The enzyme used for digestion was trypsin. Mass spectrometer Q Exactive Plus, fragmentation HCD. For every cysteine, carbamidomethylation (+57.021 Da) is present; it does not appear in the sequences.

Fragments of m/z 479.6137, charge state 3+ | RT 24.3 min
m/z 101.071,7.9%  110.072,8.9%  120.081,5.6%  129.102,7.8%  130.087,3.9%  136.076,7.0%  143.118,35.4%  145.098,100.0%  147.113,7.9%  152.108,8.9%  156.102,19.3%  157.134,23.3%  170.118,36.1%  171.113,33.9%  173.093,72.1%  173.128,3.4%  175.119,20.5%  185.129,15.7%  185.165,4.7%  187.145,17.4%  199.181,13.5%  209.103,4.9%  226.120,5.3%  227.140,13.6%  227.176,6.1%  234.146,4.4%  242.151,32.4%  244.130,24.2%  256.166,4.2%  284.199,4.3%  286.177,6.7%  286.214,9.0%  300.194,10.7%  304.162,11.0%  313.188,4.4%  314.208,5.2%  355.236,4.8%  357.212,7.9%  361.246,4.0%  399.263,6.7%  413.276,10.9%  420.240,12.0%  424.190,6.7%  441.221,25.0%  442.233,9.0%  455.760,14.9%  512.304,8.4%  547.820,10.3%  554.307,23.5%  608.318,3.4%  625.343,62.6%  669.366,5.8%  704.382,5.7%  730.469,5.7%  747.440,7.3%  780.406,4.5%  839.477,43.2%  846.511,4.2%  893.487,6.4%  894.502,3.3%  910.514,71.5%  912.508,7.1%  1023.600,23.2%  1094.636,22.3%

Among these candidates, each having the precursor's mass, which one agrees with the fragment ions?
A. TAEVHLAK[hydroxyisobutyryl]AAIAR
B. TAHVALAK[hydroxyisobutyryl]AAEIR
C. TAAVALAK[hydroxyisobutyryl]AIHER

The answer is C. How many b and y ions does each candidate match? 2 for A, 2 for B and 15 for C.

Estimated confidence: strong
Assigned peaks: 145.098 a2, 173.093 b2, 910.514 y7, 625.343 y5, 839.477 y6, 143.118 internal AV-CO, 171.113 internal AV, 242.151 internal AAV, 441.221 y3, 244.130 b3, 554.307 y4, 157.134 internal AL-CO, 1023.600 y8, 1094.636 y9, 175.119 y1, 185.129 internal AL, 455.760 y7++, 420.240 y6++, 304.162 y2, 547.820 y9++, 110.072 Imm-H, 512.304 y8++, 357.212 internal AK[hydroxyisobutyryl]A, 286.177 internal AK[hydroxyisobutyryl], 424.190 y3-NH3, 399.263 internal LAK[hydroxyisobutyryl], 893.487 y7-NH3, 226.120 b3-H2O, 355.236 internal AVAL, 313.188 internal AAVA, 284.199 internal VAL, 256.166 internal ALA, 608.318 y5-NH3